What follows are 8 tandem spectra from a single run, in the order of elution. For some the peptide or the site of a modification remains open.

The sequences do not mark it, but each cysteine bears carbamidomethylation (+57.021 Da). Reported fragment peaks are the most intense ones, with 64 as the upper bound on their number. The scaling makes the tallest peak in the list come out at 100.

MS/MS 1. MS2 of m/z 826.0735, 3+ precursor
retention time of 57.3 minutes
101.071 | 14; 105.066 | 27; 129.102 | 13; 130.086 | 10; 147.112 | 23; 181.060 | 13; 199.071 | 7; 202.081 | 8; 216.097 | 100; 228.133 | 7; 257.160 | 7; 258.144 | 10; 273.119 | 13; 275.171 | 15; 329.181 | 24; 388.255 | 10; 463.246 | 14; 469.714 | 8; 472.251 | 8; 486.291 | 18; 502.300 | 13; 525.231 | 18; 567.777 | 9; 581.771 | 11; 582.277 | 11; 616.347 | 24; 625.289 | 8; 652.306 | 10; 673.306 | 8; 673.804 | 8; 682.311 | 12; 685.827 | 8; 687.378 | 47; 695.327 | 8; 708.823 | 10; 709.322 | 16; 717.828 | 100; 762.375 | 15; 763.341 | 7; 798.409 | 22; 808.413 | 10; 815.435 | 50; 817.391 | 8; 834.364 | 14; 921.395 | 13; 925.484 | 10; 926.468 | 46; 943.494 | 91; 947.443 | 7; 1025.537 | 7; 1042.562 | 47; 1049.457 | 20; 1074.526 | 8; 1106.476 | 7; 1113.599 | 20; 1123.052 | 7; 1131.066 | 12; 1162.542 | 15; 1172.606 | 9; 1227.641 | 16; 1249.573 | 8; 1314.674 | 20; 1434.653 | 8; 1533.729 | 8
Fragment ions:
y1 +K: 147.112
y2 +Q: 275.171
y3 +L: 388.255
y4 +N: 502.300
y6 +AN: 687.378
y7 +Q: 815.435
y8 +Q: 943.494
y8++: 472.251
y9 +V: 1042.562
y10 +A: 1113.599
y11 +N: 1227.641
y12 +S: 1314.674
y19++: 1074.526
y20++ +L: 1131.066
b2 +SQ: 216.097
b3 +L: 329.181
b8: 921.395
b9 +Q: 1049.457
b9++: 525.231
b10 +L: 1162.542
b10++: 581.771
b11 +S: 1249.573
b11++: 625.289
b12++ +N: 682.311
b13 +A: 1434.653
b13++: 717.828
b14 +V: 1533.729
y1-H2O: 129.102
y1-NH3: 130.086
y2-H2O: 257.160
y2-NH3: 258.144
y7-NH3: 798.409
y8-NH3: 926.468
y9-NH3: 1025.537
b2-NH3: 199.071
b12-H2O++: 673.306
b13-H2O++: 708.823
b13-NH3++: 709.322
SN internal: 202.081
VQ internal: 228.133
SNA internal: 273.119
immonium Q: 101.071
b10++ isotope: 582.277
b12-H2O++ isotope: 673.804
Shortlist:
  SQLSDKDM(ox)QLSNAVQQANNLQK (very high, 99%)
PTMs: oxidation on M8
Monoisotopic mass: 2475.2024 Da
Bond coverage: 15 of 21
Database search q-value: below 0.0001

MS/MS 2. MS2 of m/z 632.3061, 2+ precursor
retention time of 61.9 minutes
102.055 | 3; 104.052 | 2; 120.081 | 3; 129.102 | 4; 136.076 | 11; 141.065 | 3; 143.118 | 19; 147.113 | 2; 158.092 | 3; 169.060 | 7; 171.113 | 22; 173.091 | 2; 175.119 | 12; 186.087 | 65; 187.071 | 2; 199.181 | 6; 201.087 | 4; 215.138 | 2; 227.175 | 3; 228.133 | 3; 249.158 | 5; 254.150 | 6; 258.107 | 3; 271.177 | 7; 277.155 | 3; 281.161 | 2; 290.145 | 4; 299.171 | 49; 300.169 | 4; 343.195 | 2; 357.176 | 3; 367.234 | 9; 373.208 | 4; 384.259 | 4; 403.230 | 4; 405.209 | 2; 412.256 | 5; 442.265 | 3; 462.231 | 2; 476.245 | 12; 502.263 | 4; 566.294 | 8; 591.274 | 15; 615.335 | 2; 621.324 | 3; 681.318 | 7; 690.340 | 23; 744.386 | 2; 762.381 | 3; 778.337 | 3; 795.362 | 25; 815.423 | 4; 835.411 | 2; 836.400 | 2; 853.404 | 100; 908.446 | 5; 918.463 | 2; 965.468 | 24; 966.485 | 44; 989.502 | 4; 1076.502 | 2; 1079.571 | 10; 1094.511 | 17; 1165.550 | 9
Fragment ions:
y1 +R: 175.119
y3 +TE: 405.209
y4 +P: 502.263
y6 +EL: 744.386
y7 +A: 815.423
b2 +GI: 171.113
y1-NH3: 158.092
y5-H2O++: 299.171
a2: 143.118
immonium E: 102.055
immonium M: 104.052
Shortlist:
  GIMM(ox)AELPTER (moderate, 80%)
  GIM(ox)MAELPTER (very low, 20%)
Probable co-eluting peptide: ANLIYVDATER (2+), giving b2 186.087, b4 412.256, y4 476.245, y5 591.274, y6 690.340, y7 853.404, y8 966.485, y9 1079.571

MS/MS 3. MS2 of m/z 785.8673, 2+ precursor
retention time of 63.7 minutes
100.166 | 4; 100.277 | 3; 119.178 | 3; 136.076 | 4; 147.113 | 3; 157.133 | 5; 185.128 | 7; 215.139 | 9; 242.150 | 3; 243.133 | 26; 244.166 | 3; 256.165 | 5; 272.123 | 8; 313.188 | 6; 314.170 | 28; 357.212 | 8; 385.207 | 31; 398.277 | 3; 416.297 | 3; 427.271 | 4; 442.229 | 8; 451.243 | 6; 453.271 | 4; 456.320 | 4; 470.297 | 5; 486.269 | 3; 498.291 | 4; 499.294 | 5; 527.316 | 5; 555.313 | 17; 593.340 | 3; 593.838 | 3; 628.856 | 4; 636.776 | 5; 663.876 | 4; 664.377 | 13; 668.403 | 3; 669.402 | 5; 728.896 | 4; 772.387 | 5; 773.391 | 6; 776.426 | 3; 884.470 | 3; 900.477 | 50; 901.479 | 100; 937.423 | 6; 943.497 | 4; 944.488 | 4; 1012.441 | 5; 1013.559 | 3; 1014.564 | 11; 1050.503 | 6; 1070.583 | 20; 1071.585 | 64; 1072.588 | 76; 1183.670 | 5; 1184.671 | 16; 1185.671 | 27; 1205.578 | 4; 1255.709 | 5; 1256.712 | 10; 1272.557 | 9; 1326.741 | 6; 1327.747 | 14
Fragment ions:
y1 +K: 147.113
y8: 1012.441
y10 +PY: 1272.557
y10++: 636.776
b2 +AL: 185.128
a2: 157.133
immonium Y: 136.076
Shortlist:
  ALNPYTQNDEFMK (high, 90%)
PTMs: none
Monoisotopic mass: 1569.7133 Da
Bond coverage: 4 of 12
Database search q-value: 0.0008
Probable co-eluting peptide: LEAAIGIPEEELRK (2+), giving b2 243.133, b3 314.170, b4 385.207, y3 416.297, b5 498.291, b6 555.313, y7 900.477, y8 1013.559, y9 1070.583, y10 1183.670

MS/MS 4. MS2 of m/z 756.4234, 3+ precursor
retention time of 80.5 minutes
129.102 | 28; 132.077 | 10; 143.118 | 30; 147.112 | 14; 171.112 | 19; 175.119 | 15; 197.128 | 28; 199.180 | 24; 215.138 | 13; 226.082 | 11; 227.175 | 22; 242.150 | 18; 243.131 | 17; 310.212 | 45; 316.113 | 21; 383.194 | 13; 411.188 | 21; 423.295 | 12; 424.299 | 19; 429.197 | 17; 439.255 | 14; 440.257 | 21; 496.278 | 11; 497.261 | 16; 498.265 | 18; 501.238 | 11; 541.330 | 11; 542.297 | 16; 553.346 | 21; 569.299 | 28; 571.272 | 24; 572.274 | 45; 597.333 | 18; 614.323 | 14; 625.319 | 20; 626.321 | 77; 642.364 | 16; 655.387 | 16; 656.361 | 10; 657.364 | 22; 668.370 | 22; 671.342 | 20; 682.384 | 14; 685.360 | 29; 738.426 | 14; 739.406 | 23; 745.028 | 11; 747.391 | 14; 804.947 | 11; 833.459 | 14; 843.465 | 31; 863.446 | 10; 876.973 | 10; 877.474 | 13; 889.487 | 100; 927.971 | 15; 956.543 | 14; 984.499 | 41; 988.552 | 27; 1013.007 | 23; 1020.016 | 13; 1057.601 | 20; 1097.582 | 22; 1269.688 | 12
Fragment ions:
y1 +R: 175.119
y8: 843.465
y9 +L: 956.543
y10 +T: 1057.601
b2 +VA: 171.112
b10: 984.499
b11 +I: 1097.582
b13++ +IT: 656.361
y7-H2O: 738.426
y7-NH3: 739.406
a2: 143.118
GAI internal: 242.150
EEG internal: 316.113
AVEE internal: 429.197
Shortlist:
  VAEKAVEEGAIITLSNTPVAVR (high, 90%)
PTMs: none
Monoisotopic mass: 2266.2533 Da
Bond coverage: 7 of 21
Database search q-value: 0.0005
Protein: Enoyl-[acyl-carrier-protein] reductase [NADH] (DWX27_08465, A0A3E4KTZ4)
Position in protein: 26-47

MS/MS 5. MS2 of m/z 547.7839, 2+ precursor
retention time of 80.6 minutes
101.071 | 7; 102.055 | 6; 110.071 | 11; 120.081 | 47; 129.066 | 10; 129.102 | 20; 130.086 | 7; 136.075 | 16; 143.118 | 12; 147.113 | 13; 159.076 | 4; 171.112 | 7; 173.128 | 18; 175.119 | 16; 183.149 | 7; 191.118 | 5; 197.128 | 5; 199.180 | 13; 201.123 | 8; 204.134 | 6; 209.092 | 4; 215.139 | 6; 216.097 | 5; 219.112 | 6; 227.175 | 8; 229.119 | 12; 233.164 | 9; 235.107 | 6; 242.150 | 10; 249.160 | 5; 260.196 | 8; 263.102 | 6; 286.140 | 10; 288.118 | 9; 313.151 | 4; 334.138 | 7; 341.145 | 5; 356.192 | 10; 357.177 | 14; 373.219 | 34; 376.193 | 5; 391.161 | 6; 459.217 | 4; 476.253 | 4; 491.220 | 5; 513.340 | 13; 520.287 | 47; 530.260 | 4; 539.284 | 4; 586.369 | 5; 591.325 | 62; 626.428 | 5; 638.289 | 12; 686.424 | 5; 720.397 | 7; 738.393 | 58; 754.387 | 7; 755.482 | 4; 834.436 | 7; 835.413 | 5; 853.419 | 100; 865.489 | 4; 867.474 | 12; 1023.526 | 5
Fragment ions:
y1 +R: 175.119
y3 +PT: 373.219
y4 +F: 520.287
y5 +A: 591.325
y6 +F: 738.393
y7 +D: 853.419
y9 +GI: 1023.526
b2 +AG: 129.066
b3 +I: 242.150
b4 +D: 357.177
y3-NH3: 356.192
y7-H2O: 835.413
a2: 101.071
GI-CO internal: 143.118
GI internal: 171.112
FA-CO internal: 191.118
ID-CO internal: 201.123
FA internal: 219.112
ID internal: 229.119
DF-CO internal: 235.107
DF internal: 263.102
GID internal: 286.140
DFA internal: 334.138
immonium F: 120.081
Shortlist:
  AGIDFAFPTR (very high, 99%)
PTMs: none
Monoisotopic mass: 1093.5556 Da
Bond coverage: 8 of 9
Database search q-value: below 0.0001

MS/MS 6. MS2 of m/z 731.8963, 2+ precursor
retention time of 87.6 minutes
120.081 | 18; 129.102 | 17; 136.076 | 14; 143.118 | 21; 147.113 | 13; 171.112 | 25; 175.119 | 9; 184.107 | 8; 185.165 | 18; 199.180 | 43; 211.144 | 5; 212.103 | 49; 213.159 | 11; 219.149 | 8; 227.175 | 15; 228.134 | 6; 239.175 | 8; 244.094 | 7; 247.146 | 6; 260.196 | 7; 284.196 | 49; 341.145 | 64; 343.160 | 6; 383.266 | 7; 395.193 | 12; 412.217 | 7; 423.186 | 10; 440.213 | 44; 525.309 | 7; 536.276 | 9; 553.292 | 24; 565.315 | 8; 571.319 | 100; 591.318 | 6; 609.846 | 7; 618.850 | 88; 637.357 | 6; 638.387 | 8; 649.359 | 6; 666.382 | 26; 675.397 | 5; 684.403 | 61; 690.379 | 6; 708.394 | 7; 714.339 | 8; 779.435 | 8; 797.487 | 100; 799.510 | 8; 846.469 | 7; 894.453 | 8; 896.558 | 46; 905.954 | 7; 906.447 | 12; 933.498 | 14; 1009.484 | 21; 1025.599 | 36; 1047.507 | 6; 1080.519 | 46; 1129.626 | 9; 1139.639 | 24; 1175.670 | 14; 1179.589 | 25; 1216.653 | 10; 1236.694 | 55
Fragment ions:
y1 +K: 147.113
y2 +L: 260.196
y5 +TFE: 637.357
y6 +A: 708.394
y7 +A: 779.435
y8 +D: 894.453
y9 +D: 1009.484
y10 +A: 1080.519
y11 +V: 1179.589
b2 +GI: 171.112
b3 +I: 284.196
b4 +V: 383.266
y1-H2O: 129.102
y6-H2O: 690.379
a2: 143.118
immonium F: 120.081
Shortlist:
  GIIVADDAATFELK (very high, 99%)
PTMs: none
Monoisotopic mass: 1461.7715 Da
Bond coverage: 10 of 13
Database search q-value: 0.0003
Probable co-eluting peptide: IIPNEVLLPEVAR (2+), giving y1 175.119, b2 227.175, y5 571.319, b6 666.382, y6 684.403, y7 797.487, y8 896.558, y9 1025.599, y10 1139.639, y11 1236.694

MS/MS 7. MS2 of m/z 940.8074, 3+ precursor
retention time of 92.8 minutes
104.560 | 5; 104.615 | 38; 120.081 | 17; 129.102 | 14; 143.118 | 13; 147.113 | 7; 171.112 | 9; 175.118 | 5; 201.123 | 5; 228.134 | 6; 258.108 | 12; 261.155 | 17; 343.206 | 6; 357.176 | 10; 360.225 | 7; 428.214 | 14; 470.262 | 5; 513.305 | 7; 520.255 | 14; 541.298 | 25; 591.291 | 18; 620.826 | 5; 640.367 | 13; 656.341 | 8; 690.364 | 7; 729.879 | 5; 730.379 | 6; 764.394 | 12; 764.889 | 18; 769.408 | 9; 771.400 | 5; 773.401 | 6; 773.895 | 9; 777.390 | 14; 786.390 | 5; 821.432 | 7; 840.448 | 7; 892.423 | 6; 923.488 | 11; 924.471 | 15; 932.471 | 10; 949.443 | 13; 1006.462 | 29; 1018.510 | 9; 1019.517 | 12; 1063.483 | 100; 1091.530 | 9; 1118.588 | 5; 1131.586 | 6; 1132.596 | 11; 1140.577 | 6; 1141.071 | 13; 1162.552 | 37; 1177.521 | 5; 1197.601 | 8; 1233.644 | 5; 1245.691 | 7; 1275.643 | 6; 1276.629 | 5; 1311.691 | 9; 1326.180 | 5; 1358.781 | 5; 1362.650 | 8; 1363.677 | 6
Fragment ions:
y1 +K: 147.113
y2 +N: 261.155
y3 +V: 360.225
y4 +C: 520.255
y5 +A: 591.291
y6 +V: 690.364
y7 +S: 777.390
y8 +D: 892.423
y9 +G: 949.443
y10 +G: 1006.462
y11 +G: 1063.483
y12 +V: 1162.552
y13 +L: 1275.643
y14 +S: 1362.650
y23++: 1140.577
b2 +AV: 171.112
b3 +G: 228.134
b4 +E: 357.176
b5 +A: 428.214
b6 +I: 541.298
b7 +V: 640.367
b8 +E: 769.408
b9 +A: 840.448
b13++: 620.826
b14 +A: 1311.691
b14++: 656.341
b15++ +F: 729.879
b16++ +S: 773.401
y1-H2O: 129.102
b10-H2O: 923.488
b16-H2O++: 764.394
b16-NH3++: 764.889
b17-NH3++: 821.432
a2: 143.118
a6: 513.305
SL internal: 201.123
GEA internal: 258.108
immonium F: 120.081
b15++ isotope: 730.379
y23++ isotope: 1141.071
Shortlist:
  AVGEAIVEATKNGAFSLVGGGDSVACVNK (very high, 99%)
PTMs: only the fixed ones
Monoisotopic mass: 2819.4124 Da
Bond coverage: 24 of 28
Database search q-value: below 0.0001

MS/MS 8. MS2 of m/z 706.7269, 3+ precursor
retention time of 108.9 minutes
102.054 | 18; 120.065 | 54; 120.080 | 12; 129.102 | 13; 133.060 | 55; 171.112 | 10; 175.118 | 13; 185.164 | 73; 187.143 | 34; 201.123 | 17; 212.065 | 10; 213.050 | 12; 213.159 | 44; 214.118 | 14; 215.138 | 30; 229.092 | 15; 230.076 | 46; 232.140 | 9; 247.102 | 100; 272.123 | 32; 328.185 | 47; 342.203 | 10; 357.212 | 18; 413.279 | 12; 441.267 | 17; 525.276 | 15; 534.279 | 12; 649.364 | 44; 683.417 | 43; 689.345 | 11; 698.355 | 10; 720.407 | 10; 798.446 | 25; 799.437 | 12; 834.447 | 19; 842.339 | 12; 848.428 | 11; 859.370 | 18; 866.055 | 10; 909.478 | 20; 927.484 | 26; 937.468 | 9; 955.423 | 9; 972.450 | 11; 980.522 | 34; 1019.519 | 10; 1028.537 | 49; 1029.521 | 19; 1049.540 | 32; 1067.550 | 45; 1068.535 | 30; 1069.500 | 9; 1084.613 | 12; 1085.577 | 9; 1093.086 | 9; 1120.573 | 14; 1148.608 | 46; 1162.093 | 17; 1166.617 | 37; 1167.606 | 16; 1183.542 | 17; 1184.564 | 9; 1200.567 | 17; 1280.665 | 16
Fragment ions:
y1 +R: 175.118
y5: 649.364
y6 +A: 720.407
y7 +N: 834.447
y9 +GQ: 1019.519
y10 +T: 1120.573
b2 +TL: 215.138
a2: 187.143
immonium E: 102.054
Shortlist:
  TLILSDILETGQNAPTLYR (high, 90%)
PTMs: none
Monoisotopic mass: 2117.1368 Da
Bond coverage: 7 of 18
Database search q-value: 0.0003
Probable co-eluting peptide: VLDLIAHM(ox)ASVNN (2+), giving y1 133.060, b2 213.159, y2 247.102, b3 328.185, b4 441.267, y8 859.370, b8 909.478, y9 972.450, b9 980.522, b10 1067.550, b11 1166.617, y11 1200.567, b12 1280.665

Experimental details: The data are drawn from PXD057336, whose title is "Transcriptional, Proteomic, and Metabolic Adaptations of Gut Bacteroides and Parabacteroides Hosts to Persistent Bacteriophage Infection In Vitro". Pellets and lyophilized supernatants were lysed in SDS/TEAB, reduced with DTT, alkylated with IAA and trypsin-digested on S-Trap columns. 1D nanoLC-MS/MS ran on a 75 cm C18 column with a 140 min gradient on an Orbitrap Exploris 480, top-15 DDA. Proteolysis was carried out with trypsin. MS instrument: Orbitrap Exploris 480 | fragmentation: HCD.